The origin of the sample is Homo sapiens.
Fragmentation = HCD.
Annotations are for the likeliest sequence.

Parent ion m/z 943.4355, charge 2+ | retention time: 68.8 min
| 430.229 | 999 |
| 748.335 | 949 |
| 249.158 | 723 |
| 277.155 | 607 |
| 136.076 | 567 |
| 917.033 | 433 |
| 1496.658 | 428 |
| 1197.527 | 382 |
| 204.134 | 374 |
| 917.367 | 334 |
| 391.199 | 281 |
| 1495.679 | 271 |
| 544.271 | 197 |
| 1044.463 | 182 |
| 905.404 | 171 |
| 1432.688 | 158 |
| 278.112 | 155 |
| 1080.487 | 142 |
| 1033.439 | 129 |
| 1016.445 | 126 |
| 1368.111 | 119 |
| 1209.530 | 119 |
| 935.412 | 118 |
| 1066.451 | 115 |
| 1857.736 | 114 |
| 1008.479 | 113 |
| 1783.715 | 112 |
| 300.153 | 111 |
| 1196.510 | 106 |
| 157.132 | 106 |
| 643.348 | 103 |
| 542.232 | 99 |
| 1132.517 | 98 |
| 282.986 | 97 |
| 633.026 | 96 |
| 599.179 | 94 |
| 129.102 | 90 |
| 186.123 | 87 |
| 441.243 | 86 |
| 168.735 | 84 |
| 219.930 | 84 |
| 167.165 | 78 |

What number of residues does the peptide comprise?
The peptide is 16 residues long.

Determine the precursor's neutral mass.
(m/z − 1.00728) × 2 = 1884.856 Da.

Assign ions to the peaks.
430.229 y4, 748.335 y13++, 249.158 a2, 277.155 b2, 136.076 imm(Y), 204.134 y2, 391.199 b3, 1495.679 y13, 544.271 y5, 905.404 y8, 278.112 internal-YN, 1016.445 y9-NH3, 300.153 internal-PTT, 1196.510 y10, 643.348 y6, 129.102 y1-H2O, 186.123 y2-H2O

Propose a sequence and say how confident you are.
LYNPTTYQM[Oxidation]DVNPEGK (confidence 99%)